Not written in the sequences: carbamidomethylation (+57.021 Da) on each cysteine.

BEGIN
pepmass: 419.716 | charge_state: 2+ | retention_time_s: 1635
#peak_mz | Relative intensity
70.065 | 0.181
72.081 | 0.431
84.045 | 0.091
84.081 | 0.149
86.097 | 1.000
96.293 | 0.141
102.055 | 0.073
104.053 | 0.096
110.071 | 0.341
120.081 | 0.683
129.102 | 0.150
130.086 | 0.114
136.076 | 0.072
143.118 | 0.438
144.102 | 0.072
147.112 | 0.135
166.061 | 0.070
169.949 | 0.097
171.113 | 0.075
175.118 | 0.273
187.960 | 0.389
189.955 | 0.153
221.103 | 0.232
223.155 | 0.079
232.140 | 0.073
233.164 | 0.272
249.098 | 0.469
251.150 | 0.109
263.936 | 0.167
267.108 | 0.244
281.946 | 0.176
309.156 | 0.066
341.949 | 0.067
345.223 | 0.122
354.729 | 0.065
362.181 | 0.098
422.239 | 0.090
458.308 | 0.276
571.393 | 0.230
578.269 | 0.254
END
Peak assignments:
y1	175.118
y5	578.269
a2	233.164
immonium Q-NH3	84.045
immonium L/I	86.097
immonium M	104.053
immonium F	120.081
Proposed peptide: LFSGMQR (85%)
PTMs: none | Formula: C36H59N11O10S | Calculated monoisotopic mass: 837.4167 Da | Intensity explained: 32% | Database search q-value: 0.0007 | Protein match: Cytoskeleton protein RodZ (rodZ, Q7ABM8) | Protein positions: 275-281 | Taxon: Escherichia coli | Precursor neutral mass: 837.417 Da

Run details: Sampled organism(s): Escherichia coli. The protein sample was treated with trypsin for digestion. Run on Q Exactive, fragmented with HCD.